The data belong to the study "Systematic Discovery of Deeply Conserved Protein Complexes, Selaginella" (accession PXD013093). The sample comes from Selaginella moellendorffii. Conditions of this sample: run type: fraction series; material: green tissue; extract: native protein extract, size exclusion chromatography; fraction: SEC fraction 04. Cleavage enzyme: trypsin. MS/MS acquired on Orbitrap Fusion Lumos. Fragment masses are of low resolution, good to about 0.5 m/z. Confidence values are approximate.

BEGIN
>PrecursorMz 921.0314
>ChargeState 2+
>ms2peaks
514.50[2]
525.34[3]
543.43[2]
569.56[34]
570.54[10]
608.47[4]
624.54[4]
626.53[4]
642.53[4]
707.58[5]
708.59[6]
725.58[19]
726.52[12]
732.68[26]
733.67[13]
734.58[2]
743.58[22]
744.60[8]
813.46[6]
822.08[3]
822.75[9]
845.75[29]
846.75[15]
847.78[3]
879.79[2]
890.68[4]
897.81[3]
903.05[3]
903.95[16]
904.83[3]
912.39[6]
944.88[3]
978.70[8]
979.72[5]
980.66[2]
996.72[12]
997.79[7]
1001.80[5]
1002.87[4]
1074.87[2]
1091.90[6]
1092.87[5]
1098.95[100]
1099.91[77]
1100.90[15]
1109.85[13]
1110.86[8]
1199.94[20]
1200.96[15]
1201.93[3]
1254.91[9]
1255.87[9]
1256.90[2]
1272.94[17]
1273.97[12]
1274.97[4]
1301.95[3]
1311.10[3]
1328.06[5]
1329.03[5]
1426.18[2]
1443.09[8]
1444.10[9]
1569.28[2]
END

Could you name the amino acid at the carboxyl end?
The residue is arginine (R).

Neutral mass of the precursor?
First m/z − 1.00728, then × 2: 1840.048 Da.

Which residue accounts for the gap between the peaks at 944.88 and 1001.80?
Spacing 56.92 -> glycine (G), residue mass 57.02.

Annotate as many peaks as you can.
569.56  y5
732.68  y6 +Y
845.75  y7 +L
944.88  y8 +V
1001.80  y9 +G
1098.95  y10 +P
1199.94  y11 +T
1328.06  y12 +Q
1443.09  y13 +D
514.50  b5
642.53  b6 +Q
743.58  b7 +T
897.81  b9 +PG
996.72  b10 +V
1109.85  b11 +L
1272.94  b12 +Y
624.54  b6-H2O
725.58  b7-H2O
879.79  b9-H2O
978.70  b10-H2O
1091.90  b11-H2O
1254.91  b12-H2O
1255.87  b12-NH3
912.39  parent-H2O++
570.54  y5 iso1
733.67  y6 iso1
744.60  b7 iso1
846.75  y7 iso1
997.79  b10 iso1
1099.91  y10 iso1
1110.86  b11 iso1
1200.96  y11 iso1
1256.90  b12-NH3 iso1
1273.97  b12 iso1
1329.03  y12 iso1
1444.10  y13 iso1

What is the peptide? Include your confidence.
VVTVDQTPGVLYPVVVR, probability 99%